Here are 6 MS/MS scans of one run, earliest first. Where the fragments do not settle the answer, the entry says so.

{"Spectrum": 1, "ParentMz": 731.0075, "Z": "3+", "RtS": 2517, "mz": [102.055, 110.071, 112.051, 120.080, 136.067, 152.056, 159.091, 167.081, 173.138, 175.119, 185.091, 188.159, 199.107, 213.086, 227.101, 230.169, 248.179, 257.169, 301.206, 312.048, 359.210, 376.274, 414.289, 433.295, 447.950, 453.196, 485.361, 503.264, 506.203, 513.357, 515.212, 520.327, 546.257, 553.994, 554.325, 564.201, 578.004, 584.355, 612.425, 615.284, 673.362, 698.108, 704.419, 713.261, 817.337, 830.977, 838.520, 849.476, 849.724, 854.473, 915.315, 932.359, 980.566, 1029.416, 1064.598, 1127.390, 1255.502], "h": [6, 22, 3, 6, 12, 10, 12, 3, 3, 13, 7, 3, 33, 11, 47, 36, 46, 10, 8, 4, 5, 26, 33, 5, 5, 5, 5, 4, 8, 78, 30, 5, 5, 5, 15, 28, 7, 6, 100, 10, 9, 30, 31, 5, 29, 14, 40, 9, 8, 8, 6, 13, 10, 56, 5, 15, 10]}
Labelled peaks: 102.06 E immonium; 175.12 y1; 185.09 PD-CO internal; 199.11 PE-CO internal; 213.09 PD internal; 227.10 PE internal; 230.17 intact tag; 301.21 b1; 414.29 b2; 453.20 PEPE internal; 485.36 a3; 513.36 b3; 515.21 y9-H3PO4++; 546.26 y4; 564.20 y9++; 612.43 b4; 615.28 y5-H3PO4; 713.26 y5; 817.34 y7-H3PO4; 838.52 b6; 915.32 y7; 932.36 y8-H3PO4; 1029.42 y9-H3PO4; 1127.39 y9; 1255.50 y11-H3PO4
Candidates:
* [TMT6plex]-ALVVPEPEPDSDS[Phospho]NQER (high, 98%)
Share of listed intensity explained: 64%
Stretches of unproven order: P5-E6, P7-E8, P9-D10, S11-D12, N14-E16

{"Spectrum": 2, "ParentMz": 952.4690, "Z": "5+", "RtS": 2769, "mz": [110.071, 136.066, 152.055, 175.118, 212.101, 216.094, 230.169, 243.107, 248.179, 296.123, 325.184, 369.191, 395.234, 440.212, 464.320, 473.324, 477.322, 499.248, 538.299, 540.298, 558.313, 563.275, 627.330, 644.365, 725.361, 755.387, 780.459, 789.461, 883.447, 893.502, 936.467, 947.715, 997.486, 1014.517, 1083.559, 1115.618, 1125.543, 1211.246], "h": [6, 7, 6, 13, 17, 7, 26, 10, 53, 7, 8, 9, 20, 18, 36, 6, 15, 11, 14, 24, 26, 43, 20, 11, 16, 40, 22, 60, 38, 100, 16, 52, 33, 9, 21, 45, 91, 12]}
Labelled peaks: 212.10 PN internal; 216.09 SQ internal; 230.17 intact tag; 243.11 QN internal; 325.18 PNL internal; 395.23 y5++; 440.21 PNLD internal; 477.32 y2; 540.30 b2; 558.31 y8++; 627.33 b3; 755.39 b4; 780.46 y10++; 789.46 y5; 883.45 b5; 893.50 y12++; 997.49 b6; 1115.62 y8; 1125.54 b7
Candidates:
* [TMT6plex]-FYSQQNQPNLDTQSGPESLLNSQS[Phospho]PESK[TMT6plex]PQTPSQTK[TMT6plex] (low, 50%)
* [TMT6plex]-FYSQQNQPNLDTQSGPESLLNS[Phospho]QSPESK[TMT6plex]PQTPSQTK[TMT6plex] (very low, 10%)
* [TMT6plex]-FYSQQNQPNLDTQS[Phospho]GPESLLNSQSPESK[TMT6plex]PQTPSQTK[TMT6plex] (very low, 10%)
* [TMT6plex]-FYSQQNQPNLDTQSGPES[Phospho]LLNSQSPESK[TMT6plex]PQTPSQTK[TMT6plex] (very low, 10%)
The doubt is over which residue is modified.

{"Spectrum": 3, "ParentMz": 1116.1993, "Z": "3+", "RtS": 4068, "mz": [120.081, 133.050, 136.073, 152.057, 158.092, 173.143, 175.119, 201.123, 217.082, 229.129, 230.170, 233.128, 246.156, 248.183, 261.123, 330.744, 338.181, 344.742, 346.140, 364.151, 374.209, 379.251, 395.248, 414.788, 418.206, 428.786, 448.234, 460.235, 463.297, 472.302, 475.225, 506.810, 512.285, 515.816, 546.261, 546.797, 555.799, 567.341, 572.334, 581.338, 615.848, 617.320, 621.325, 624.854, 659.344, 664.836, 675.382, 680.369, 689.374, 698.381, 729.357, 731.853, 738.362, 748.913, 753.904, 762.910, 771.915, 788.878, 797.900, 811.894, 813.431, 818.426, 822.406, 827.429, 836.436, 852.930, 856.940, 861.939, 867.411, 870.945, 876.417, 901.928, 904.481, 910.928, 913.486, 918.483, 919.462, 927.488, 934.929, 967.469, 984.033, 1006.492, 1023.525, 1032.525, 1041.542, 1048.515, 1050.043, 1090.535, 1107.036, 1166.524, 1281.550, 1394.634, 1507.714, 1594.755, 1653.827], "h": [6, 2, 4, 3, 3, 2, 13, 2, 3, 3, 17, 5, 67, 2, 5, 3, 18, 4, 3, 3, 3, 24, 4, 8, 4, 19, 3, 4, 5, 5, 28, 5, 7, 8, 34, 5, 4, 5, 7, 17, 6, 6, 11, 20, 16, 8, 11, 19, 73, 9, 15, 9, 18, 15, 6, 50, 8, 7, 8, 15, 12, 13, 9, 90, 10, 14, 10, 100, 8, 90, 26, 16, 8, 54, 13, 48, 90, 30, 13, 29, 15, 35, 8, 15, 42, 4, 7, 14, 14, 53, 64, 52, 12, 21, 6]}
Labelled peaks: 120.08 F immonium; 136.07 Y immonium; 158.09 y1-NH3; 175.12 y1; 201.12 SL internal; 217.08 SE internal; 229.13 y2-NH3; 230.17 intact tag; 233.13 PY-CO internal; 246.16 y2; 261.12 PY internal; 344.74 b2++; 346.14 SEF-H2O internal; 364.15 SEF internal; 374.21 PYL internal; 379.25 b3-H3PO4++; 418.21 y4; 428.79 b4-H3PO4++; 460.24 y9++; 472.30 b5-H3PO4++; 475.23 y5; 512.29 b5-H2O++; 515.82 b6-H3PO4++; 546.26 y6; 555.80 b6-H2O++; 581.34 b7-H3PO4++; 621.33 b7-H2O++; 624.85 b8-H3PO4++; 659.34 y7; 664.84 b8-H2O++; 689.37 b9-H3PO4++; 729.36 b9-H2O++; 738.36 b9++; 762.91 b10-H3PO4++; 811.89 b10++; 822.41 y8; 827.43 b11-H3PO4++; 867.41 b11-H2O++; 870.95 b12-H3PO4++; 876.42 b11++; 910.93 b12-H2O++; 919.46 y9; 927.49 b13-H3PO4++; 967.47 b13-H2O++; 984.03 b14-H3PO4++; 1006.49 y10; 1041.54 b15-H3PO4++; 1090.54 b15++
Candidates:
* [+229.1629]-TK[+229.1629]S[+79.9663]VSSMSEFESLLDC[+58.0055]SPYLAGGDAR (medium, 70%)
* [+229.1629]-T[+79.9663]K[+229.1629]SVSSMSEFESLLDC[+58.0055]SPYLAGGDAR (very low, 20%)
The doubt is over which residue is modified.

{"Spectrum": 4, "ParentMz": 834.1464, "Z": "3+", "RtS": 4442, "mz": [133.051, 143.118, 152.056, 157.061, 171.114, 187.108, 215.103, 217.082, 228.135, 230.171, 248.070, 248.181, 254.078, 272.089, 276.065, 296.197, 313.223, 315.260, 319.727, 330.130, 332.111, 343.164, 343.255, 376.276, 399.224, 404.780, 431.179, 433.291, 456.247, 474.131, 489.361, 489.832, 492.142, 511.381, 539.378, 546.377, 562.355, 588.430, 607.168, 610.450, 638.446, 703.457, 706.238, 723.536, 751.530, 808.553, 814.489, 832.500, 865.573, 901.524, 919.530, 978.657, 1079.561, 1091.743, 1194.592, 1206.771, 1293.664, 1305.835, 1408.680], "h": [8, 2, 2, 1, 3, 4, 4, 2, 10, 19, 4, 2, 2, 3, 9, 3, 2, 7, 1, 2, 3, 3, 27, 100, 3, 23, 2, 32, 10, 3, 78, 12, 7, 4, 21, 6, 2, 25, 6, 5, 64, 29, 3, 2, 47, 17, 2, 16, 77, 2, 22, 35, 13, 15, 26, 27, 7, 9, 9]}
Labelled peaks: 143.12 IG-CO internal; 171.11 IG internal; 187.11 DV-CO internal; 215.10 DV internal; 217.08 SE internal; 228.14 IGG internal; 230.17 intact tag; 296.20 PVV internal; 315.26 a1; 330.13 DVD internal; 332.11 SED internal; 343.26 b1; 376.28 y1; 399.22 GLLD internal; 431.18 SEDV internal; 489.36 y2; 511.38 a3; 539.38 b3; 588.43 y3; 610.45 a4; 638.45 b4; 703.46 y4; 723.54 a5; 751.53 b5; 808.55 b6; 814.49 y5-H2O; 832.50 y5; 865.57 b7; 901.52 y6-H2O; 919.53 y6; 978.66 b8; 1091.74 b9; 1206.77 b10; 1305.84 b11
Candidates:
* [+229.1629]-LPVVIGGLLDVDC[+58.0055]SEDVIK[+229.1629] (fairly high, 90%)

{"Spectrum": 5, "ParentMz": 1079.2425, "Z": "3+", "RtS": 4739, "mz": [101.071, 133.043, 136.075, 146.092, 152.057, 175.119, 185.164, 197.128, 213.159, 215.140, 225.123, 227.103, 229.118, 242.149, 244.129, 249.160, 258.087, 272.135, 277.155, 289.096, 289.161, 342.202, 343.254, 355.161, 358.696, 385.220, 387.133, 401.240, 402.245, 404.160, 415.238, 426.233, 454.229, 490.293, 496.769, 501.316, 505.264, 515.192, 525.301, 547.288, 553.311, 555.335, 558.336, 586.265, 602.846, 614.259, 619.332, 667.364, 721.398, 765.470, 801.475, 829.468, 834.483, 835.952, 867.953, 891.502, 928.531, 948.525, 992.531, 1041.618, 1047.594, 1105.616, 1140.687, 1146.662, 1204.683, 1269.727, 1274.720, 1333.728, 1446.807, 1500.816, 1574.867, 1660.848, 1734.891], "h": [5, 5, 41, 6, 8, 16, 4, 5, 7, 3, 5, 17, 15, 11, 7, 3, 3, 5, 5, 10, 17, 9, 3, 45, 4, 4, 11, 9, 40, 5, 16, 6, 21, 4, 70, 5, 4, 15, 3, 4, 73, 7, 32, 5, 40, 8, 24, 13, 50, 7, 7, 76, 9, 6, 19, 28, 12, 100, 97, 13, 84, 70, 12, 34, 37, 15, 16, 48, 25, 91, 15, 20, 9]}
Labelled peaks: 101.07 Q immonium; 136.08 Y immonium; 175.12 y1; 185.16 LV-CO internal; 213.16 LV internal; 227.10 EP internal; 229.12 VE internal; 242.15 IQ internal; 249.16 IY-CO internal; 272.14 y2-NH3; 277.16 IY internal; 289.16 y2; 342.20 LVE internal; 343.25 b1; 355.16 PEQ internal; 385.22 y3-NH3; 387.13 QC[+58.0055]P internal; 402.25 y3; 454.23 PEQV internal; 490.29 b2; 501.32 y4; 505.26 YLVE internal; 555.34 b3-CH4SO; 558.34 y5; 619.33 b3; 721.40 y6; 765.47 b5-CH4SO; 801.48 a5; 829.47 b5; 834.48 y7; 891.50 y8; 928.53 b6-CH4SO; 948.53 y9; 992.53 b6; 1041.62 b7-CH4SO; 1047.59 y10; 1105.62 b7; 1140.69 b8-CH4SO; 1146.66 y11; 1204.68 b8; 1269.73 b9-CH4SO; 1274.72 y12; 1333.73 b9; 1446.81 b10; 1500.82 y14; 1574.87 b11
Candidates:
* [+229.1629]-LM[+15.9949]EPIYLVEIQC[+58.0055]PEQVVGGIYGVLNR (fairly high, 90%)

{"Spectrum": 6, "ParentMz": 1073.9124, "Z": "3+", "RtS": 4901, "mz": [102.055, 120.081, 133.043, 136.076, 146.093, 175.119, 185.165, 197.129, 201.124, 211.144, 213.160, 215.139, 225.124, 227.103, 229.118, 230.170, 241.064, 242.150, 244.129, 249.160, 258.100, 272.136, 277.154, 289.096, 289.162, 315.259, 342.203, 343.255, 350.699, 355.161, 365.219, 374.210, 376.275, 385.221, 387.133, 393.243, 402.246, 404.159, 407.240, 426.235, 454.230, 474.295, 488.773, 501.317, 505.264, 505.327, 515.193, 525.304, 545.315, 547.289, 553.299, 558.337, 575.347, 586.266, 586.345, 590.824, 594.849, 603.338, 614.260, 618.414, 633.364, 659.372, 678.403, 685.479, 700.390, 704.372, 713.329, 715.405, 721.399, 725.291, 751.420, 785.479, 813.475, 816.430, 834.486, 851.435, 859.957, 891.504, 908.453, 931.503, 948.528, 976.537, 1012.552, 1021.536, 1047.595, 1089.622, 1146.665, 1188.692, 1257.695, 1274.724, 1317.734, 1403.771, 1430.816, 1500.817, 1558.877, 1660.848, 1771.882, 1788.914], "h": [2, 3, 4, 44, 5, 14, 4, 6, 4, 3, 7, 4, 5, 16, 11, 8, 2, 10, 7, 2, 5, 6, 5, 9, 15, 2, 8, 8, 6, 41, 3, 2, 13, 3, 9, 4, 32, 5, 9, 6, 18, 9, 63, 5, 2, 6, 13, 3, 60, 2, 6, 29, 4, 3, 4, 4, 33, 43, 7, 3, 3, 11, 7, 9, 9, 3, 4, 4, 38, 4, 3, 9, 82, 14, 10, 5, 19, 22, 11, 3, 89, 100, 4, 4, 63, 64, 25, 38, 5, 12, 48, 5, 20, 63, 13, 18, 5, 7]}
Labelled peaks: 102.06 E immonium; 136.08 Y immonium; 175.12 y1; 185.17 LV-CO internal; 201.12 VE-CO internal; 211.14 PI internal; 213.16 LV internal; 227.10 EP internal; 229.12 VE internal; 230.17 intact tag; 242.15 IQ internal; 249.16 IY-CO internal; 272.14 y2-NH3; 277.15 IY internal; 289.16 y2; 315.26 a1; 342.20 LVE internal; 343.26 b1; 355.16 PEQ internal; 374.21 PIY internal; 385.22 y3-NH3; 387.13 QC[+58.0055]P internal; 402.25 y3; 454.23 PEQV internal; 474.30 b2; 501.32 y4; 505.26 YLVE internal; 553.30 PEQVV internal; 558.34 y5; 575.35 a3; 603.34 b3; 700.39 b4; 704.37 y6-NH3; 715.41 PIYLVE internal; 721.40 y6; 785.48 a5; 813.48 b5; 834.49 y7; 891.50 y8; 931.50 y9-NH3; 948.53 y9; 976.54 b6; 1047.60 y10; 1089.62 b7; 1146.67 y11; 1188.69 b8; 1257.70 y12-NH3; 1274.72 y12; 1317.73 b9; 1403.77 y13; 1430.82 b10; 1500.82 y14; 1558.88 b11; 1771.88 y16-H2O
Candidates:
* [+229.1629]-LMEPIYLVEIQC[+58.0055]PEQVVGGIYGVLNR (fairly high, 90%)

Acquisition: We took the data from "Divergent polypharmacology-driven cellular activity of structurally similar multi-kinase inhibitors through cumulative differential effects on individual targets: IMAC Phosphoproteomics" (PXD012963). The sample was taken from Homo sapiens. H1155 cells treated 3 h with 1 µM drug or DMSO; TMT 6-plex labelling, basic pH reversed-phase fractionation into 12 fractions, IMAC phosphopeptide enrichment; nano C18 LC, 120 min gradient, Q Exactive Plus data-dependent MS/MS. Peptides were produced with trypsin as the protease.